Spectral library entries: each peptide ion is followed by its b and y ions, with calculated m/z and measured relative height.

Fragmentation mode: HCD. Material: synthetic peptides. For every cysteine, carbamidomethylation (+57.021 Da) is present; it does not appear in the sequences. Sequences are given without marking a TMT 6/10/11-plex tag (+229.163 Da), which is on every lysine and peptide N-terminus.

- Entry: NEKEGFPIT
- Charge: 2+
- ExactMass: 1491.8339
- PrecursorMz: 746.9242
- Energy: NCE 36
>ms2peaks
582.327	100.0% b6++
508.792	34.0% b5++
630.853	28.0% b7++
687.395	26.0% b8++
480.282	16.0% b4++
1163.646	15.0% b6
1016.578	11.0% b5
330.202	8.0% y3
473.256	8.0% b2
344.213	5.0% b1
959.556	5.0% b4
830.514	3.0% b3
233.150	2.0% y2
1020.593	2.0% y7
1149.635	2.0% y8

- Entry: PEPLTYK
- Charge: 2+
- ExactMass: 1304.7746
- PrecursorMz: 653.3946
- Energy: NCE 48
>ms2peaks
456.266	100.0% b2
376.276	93.0% y1
539.339	45.0% y2
640.387	32.0% y3
553.318	20.0% b3
850.524	20.0% y5
666.402	15.0% b4
327.223	7.0% b1
753.471	6.0% y4
767.450	5.0% b5

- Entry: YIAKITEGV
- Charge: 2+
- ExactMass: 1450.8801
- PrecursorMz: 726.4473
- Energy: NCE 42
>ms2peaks
393.234	100.0% b1
506.318	56.0% b2
467.810	52.0% b4++
577.355	45.0% b3
524.352	21.0% b5++
574.876	19.0% b6++
639.397	15.0% b7++
946.577	15.0% y7
875.540	11.0% y6
1059.661	8.0% y8
667.908	5.0% b8++
175.108	3.0% y2
934.613	3.0% b4
118.086	2.0% y1